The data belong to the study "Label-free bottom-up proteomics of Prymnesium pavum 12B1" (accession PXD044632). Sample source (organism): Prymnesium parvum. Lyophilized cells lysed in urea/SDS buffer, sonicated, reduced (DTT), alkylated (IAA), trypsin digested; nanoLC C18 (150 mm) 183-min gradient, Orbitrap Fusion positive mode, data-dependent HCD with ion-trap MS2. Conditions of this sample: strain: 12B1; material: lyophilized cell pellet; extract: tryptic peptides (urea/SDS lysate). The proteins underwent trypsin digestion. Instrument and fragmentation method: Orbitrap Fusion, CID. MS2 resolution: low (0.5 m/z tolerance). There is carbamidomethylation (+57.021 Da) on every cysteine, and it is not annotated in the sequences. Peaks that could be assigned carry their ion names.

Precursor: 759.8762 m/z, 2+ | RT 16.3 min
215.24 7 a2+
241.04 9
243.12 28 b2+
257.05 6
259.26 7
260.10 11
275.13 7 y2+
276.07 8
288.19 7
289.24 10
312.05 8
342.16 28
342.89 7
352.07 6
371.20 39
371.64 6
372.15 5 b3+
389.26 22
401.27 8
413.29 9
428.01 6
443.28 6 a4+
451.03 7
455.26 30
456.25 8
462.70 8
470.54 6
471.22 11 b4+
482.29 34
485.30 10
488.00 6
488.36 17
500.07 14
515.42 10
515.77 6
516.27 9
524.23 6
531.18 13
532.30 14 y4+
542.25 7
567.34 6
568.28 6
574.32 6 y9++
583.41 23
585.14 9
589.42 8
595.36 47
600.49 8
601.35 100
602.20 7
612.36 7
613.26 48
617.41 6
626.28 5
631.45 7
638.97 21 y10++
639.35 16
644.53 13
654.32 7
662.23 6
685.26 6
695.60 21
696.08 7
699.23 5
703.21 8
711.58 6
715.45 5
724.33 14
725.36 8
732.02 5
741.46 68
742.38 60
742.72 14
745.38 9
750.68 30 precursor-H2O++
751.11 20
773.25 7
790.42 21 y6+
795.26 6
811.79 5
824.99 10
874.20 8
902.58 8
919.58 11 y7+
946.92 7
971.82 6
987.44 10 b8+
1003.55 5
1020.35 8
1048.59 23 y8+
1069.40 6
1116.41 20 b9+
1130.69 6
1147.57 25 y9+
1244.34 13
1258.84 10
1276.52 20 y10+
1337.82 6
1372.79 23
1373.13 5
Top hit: IEEVEEEEEKKK 0.99
Modifications: none
Formula: C64H107N15O27
Monoisotopic mass: 1517.7461 Da
Error: -5.4 ppm
Intensity explained: 19%
Backbone bonds with an ion: 8 of 11
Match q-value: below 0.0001